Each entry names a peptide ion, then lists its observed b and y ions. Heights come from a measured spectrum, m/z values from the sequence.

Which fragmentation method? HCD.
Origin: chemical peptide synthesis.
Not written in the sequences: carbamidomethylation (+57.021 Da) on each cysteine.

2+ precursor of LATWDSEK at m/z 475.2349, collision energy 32
<pre>
147.113 | 10 y1
185.128 | 36 b2
276.155 | 5 y2
286.176 | 3 b3
332.650 | 2 y5++
363.187 | 28 y3
383.174 | 5 y6++
478.214 | 41 y4
664.294 | 35 y5
765.341 | 100 y6
836.378 | 52 y7
</pre>

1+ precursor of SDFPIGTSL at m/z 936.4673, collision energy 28
<pre>
203.066 | 1 b2
219.134 | 3 y2
320.182 | 1 y3
350.135 | 21 b3
377.203 | 4 y4
447.187 | 48 b4
490.287 | 1 y5
560.271 | 15 b5
587.340 | 100 y6
617.293 | 9 b6
718.341 | 16 b7
734.408 | 20 y7
805.373 | 6 b8
</pre>

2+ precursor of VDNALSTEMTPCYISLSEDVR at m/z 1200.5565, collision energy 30
<pre>
175.119 | 11 y1
215.103 | 3 b2
274.187 | 52 y2
329.146 | 20 b3
389.214 | 3 y3
400.183 | 27 b4
513.267 | 14 b5
600.299 | 5 b6
605.289 | 21 y5
621.295 | 2 y10++
701.346 | 2 b7
718.373 | 8 y6
805.405 | 36 y7
830.389 | 3 b8
918.489 | 12 y8
961.430 | 2 b9
1081.552 | 5 y9
1241.583 | 3 y10
1338.636 | 100 y11
1439.683 | 25 y12
1570.724 | 15 y13
1699.767 | 8 y14
1800.814 | 3 y15
1887.846 | 7 y16
</pre>

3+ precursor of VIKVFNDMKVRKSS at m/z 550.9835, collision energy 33
<pre>
106.050 | 8 y1
193.082 | 2 y2
213.160 | 11 b2
321.177 | 1 y3
341.255 | 3 b3
352.724 | 4 y6++
418.245 | 25 y7++
440.323 | 5 b4
475.758 | 2 y8++
477.278 | 6 y4
532.779 | 6 y9++
576.346 | 13 y5
606.314 | 39 y10++
655.848 | 50 y11++
704.441 | 9 y6
719.895 | 100 y12++
776.437 | 12 y13++
816.461 | 4 b7
835.482 | 6 y7
950.509 | 4 y8
1064.552 | 4 y9
1211.620 | 6 y10
1310.688 | 2 y11
</pre>

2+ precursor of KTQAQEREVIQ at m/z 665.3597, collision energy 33
<pre>
147.076 | 94 y1
230.150 | 19 b2
260.160 | 43 y2
358.208 | 8 b3
359.229 | 1 y3
421.728 | 3 b7++
429.246 | 7 b4
486.249 | 25 b8++
486.759 | 6 y8++
535.783 | 93 b9++
550.788 | 2 y9++
557.304 | 3 b5
592.325 | 100 b10++
644.373 | 15 y5
686.347 | 3 b6
773.415 | 18 y6
842.448 | 3 b7
901.474 | 25 y7
971.490 | 6 b8
972.511 | 42 y8
1070.559 | 19 b9
1100.569 | 42 y9
1183.643 | 22 b10
1201.617 | 57 y10
</pre>

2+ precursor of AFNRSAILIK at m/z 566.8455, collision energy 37
<pre>
147.113 | 64 y1
219.113 | 2 b2
260.197 | 27 y2
288.648 | 1 b5++
324.167 | 4 b6++
333.156 | 1 b3
373.281 | 6 y3
380.709 | 3 b7++
437.251 | 1 b8++
457.793 | 1 y8++
486.365 | 1 y4
489.257 | 7 b4
493.793 | 1 b9++
531.327 | 1 y9++
557.402 | 1 y5
576.289 | 5 b5
644.434 | 1 y6
647.326 | 42 b6
760.410 | 100 b7
800.535 | 1 y7
873.494 | 87 b8
914.578 | 2 y8
986.578 | 10 b9
1061.647 | 1 y9
</pre>

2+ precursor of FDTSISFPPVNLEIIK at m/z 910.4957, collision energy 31
<pre>
147.113 | 2 y1
260.197 | 3 y2
263.103 | 18 b2
364.150 | 9 b3
373.281 | 1 y3
451.182 | 4 b4
463.289 | 1 y8++
502.324 | 4 y4
511.816 | 6 y9++
564.266 | 1 b5
585.350 | 1 y10++
615.408 | 3 y5
729.451 | 5 y6
779.448 | 1 y14++
798.367 | 1 b7
828.519 | 1 y7
925.572 | 9 y8
1022.624 | 100 y9
1169.693 | 13 y10
1256.725 | 24 y11
1369.809 | 3 y12
1456.841 | 1 y13
</pre>

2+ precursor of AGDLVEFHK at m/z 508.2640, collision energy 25
<pre>
129.066 | 16 b2
147.113 | 17 y1
244.093 | 75 b3
284.172 | 15 y2
330.179 | 4 y5++
357.177 | 39 b4
386.721 | 22 y6++
431.240 | 21 y3
444.235 | 51 y7++
456.245 | 17 b5
472.745 | 65 y8++
560.283 | 78 y4
585.288 | 5 b6
659.351 | 100 y5
732.356 | 3 b7
772.435 | 29 y6
869.415 | 13 b8
887.462 | 20 y7
944.484 | 12 y8
</pre>